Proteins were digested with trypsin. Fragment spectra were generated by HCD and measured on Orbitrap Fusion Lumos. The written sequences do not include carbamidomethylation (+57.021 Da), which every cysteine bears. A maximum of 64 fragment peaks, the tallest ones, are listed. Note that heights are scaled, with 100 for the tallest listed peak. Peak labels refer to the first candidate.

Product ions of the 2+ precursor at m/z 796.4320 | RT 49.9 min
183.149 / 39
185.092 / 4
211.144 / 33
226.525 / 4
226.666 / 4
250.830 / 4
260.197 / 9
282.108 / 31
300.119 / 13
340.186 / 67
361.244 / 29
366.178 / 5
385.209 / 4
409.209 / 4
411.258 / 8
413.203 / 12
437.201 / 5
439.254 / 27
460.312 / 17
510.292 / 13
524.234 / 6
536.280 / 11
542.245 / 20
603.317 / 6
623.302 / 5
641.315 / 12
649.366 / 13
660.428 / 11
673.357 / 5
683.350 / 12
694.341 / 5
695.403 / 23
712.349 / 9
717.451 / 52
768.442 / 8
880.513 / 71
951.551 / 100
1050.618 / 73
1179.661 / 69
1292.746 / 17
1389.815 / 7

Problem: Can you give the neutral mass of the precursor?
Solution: 1590.849 Da, obtained as 2 × (m/z − 1.00728).

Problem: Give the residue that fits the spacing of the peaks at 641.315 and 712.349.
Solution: The distance between the peaks is 71.034, which fits the residue mass of alanine (A), 71.037.

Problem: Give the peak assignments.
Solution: [(260.197, "y2"), (361.244, "y3"), (460.312, "y4"), (660.428, "y6"), (717.451, "y7"), (880.513, "y8"), (951.551, "y9"), (1050.618, "y10"), (1179.661, "y11"), (1292.746, "y12"), (695.403, "y13^2"), (300.119, "b3"), (413.203, "b4"), (542.245, "b5"), (641.315, "b6"), (712.349, "b7"), (282.108, "b3-H2O"), (524.234, "b5-H2O"), (623.302, "b6-H2O"), (694.341, "b7-H2O"), (385.209, "a4"), (183.149, "int. PL-CO"), (185.092, "int. SP"), (211.144, "int. PL"), (340.186, "int. PLE"), (439.254, "int. PLEV"), (510.292, "int. PLEVA"), (673.357, "int. PLEVAY")]

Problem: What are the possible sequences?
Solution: DSPLEVAYGSLVTIK
Confidence: 99%

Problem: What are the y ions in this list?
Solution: y2, y3, y4, y6, y7, y8, y9, y10, y11, y12 and y13.

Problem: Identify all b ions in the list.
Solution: b3, b4, b5, b6 and b7.

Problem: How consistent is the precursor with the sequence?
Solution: Compared with the calculated m/z (796.4325), the error amounts to -0.7 ppm.